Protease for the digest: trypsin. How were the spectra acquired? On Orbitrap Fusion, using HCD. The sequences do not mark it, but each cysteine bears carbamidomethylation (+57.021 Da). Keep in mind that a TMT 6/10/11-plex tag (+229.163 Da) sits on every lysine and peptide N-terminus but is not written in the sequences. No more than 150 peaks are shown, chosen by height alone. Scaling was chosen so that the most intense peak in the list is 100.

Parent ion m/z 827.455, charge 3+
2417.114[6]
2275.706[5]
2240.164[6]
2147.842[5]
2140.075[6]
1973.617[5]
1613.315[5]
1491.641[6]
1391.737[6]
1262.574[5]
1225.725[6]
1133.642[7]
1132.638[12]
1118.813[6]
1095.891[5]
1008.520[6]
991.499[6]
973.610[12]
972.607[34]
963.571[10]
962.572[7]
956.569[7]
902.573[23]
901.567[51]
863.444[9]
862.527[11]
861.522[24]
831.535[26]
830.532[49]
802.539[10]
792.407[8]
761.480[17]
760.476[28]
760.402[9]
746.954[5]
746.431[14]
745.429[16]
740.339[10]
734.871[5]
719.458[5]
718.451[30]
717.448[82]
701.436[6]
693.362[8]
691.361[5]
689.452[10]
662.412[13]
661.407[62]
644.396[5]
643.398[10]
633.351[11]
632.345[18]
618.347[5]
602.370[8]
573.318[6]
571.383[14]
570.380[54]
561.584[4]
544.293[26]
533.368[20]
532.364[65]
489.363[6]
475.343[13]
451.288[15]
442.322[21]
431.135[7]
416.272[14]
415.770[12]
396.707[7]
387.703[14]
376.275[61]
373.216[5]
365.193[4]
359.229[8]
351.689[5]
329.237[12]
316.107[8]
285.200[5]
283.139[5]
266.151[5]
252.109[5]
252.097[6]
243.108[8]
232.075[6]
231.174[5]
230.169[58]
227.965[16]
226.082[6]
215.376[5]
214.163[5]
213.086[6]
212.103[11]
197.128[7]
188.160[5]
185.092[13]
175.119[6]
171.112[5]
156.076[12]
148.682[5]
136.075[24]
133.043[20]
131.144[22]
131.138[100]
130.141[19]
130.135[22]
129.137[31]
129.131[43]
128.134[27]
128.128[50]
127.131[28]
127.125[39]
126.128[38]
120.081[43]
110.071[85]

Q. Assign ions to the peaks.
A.
y1	376.275
y2	475.343
y3	532.364
y4	661.407
y5	760.476
y6	861.522
y7	962.572
b1	329.237
b2	442.322
b3	570.380
b4	717.448
b5	830.532
b6	901.567
b7	972.607
b8	1132.638
y4-H2O	643.398
a4	689.452
a5	802.539
AC internal	232.075
NQ internal	243.108
Imm-F	120.081
Imm-C(cam)	133.043
cleaved tag	230.169
tag reporter	126.128
tag reporter	127.125
tag reporter	127.131
tag reporter	128.128
tag reporter	128.134
tag reporter	129.131
tag reporter	129.137
tag reporter	130.135
tag reporter	130.141
tag reporter	131.138
tag reporter	131.144
cleaved tag isotope	231.174
y3 isotope	533.368
b3 isotope	571.383
y4-H2O isotope	644.396
y4 isotope	662.412
b4 isotope	718.451
b4 2nd isotope	719.458
y5 isotope	761.480
b5 isotope	831.535
y6 isotope	862.527
b6 isotope	902.573
b7 isotope	973.610
b8 isotope	1133.642

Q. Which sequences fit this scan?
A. VLQFIAACSGNQTTVEGVK - 99%

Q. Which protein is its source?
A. Unconventional myosin IC (Myo61F, Q23979), residues 127 to 145 (shared; other genes: 1).

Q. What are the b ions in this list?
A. b1, b2, b3, b4, b5, b6, b7 and b8.

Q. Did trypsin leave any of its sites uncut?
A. No.